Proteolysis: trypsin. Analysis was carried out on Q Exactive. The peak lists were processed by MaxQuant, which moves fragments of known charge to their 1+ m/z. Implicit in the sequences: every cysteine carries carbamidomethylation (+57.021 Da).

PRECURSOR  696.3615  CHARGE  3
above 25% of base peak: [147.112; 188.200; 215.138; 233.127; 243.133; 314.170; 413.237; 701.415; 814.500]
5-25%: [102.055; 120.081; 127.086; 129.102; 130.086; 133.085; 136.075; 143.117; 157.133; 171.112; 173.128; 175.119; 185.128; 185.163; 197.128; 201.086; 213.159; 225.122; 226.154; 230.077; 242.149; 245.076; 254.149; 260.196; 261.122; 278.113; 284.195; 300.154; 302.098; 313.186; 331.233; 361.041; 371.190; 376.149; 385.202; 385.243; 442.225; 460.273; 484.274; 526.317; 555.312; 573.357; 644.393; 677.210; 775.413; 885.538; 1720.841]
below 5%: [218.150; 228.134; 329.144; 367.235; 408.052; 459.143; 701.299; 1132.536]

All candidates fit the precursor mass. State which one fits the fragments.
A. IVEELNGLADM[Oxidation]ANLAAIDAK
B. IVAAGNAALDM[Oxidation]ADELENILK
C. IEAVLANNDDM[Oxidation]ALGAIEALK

C, i.e. IEAVLANNDDM[Oxidation]ALGAIEALK. Matched b and y ions by option: 4 for A, 4 for B and 13 for C.

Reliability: very strong
Peak labels: y7 701.42; b2 243.13; b3 314.17; a2 215.14; y8 814.50; y1 147.11; b4 413.24; y4 460.27; y3 331.23; y9 885.54; y1-H2O 129.10; y1-NH3 130.09; internal-VL-CO 185.16; b5 526.32; internal-LA 185.13; internal-AVL 284.20; y2 260.20; internal-VL 213.16; internal-LA-CO 157.13; internal-EA 201.09; internal-AV-CO 143.12; internal-EAV 300.15; imm. E 102.06; y6 644.39; internal-ALG 242.15; y5 573.36; internal-AV 171.11; b2-H2O 225.12; a4 385.24; internal-GAIE 371.19; internal-ALGA 313.19; internal-ND 230.08; internal-NNDD 459.14